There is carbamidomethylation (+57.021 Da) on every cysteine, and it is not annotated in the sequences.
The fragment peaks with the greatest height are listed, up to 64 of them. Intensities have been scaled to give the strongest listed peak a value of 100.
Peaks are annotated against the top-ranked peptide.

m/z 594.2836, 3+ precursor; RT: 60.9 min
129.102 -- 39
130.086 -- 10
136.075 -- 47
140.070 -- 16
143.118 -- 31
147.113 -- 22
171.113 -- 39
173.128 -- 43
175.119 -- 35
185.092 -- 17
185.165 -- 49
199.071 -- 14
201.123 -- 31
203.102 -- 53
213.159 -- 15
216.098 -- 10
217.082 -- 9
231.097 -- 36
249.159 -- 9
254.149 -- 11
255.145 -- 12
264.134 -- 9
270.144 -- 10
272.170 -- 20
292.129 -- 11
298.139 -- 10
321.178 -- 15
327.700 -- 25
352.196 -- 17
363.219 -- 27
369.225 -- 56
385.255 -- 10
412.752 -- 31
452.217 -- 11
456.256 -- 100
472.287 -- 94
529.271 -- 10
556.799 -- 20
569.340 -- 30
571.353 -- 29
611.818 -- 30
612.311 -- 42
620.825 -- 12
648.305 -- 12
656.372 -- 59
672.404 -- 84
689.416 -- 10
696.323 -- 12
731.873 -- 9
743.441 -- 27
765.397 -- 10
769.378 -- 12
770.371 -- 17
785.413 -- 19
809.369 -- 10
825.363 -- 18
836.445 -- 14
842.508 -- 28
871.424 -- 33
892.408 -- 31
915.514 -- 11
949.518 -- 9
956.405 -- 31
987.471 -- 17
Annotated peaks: 136.075 is Imm-Y; 173.128 is a2; 175.119 is y1; 201.123 is b2; 255.145 is y2-NH3; 272.170 is y2; 352.196 is y3-NH3; 369.225 is y3; 456.256 is y4; 569.340 is y5; 656.372 is y6; 785.413 is y7; 987.471 is y9
Top hit: LSQSSYQDSESLSPPR - 0.99
Mods: none | Formula: C74H117N21O30 | Calculated monoisotopic mass: 1779.8275 Da | Matched intensity: 30% | Bond coverage: 9 of 15 | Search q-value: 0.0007 | Source protein: Lamina-associated polypeptide 2, isoforms alpha/zeta (Tmpo, Q61033) | Position in protein: 410-425 | Organism: Mus musculus | Residues the ladder does not order: L1-S2, Q3-Q7, D8-S9

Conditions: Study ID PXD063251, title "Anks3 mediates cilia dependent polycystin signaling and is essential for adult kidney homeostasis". Source organism: Mus musculus. Recorded for this sample: strain: Pkd1 flox/flox; Pax8rtTA; TetOCre; material: primary kidney cell culture; extract: anti-Anks3 immunoprecipitate, 75 kDa gel band. Proteolysis: trypsin. The instrument used was Q Exactive Plus.